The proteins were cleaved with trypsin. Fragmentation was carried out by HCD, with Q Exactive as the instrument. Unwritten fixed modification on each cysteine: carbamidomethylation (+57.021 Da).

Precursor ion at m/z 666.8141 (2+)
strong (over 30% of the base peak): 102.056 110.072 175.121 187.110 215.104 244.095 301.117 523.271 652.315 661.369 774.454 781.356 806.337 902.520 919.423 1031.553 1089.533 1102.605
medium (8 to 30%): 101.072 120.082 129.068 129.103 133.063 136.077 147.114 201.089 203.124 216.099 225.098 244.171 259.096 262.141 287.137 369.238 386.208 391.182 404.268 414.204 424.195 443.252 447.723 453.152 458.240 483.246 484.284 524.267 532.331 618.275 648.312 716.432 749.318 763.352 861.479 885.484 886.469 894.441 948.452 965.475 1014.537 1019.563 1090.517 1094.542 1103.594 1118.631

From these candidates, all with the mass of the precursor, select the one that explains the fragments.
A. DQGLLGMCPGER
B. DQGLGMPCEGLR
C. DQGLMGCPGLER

(A)

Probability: 99%
Fragment assignments:
y1	175.121
y4	458.240
y5	618.275
y6	749.318
y7	806.337
y8	919.423
y10	1089.533
b2	244.095
b3	301.117
b4	414.204
y2-NH3	287.137
a2	216.099
a4	386.208
immonium Q	101.072
immonium E	102.056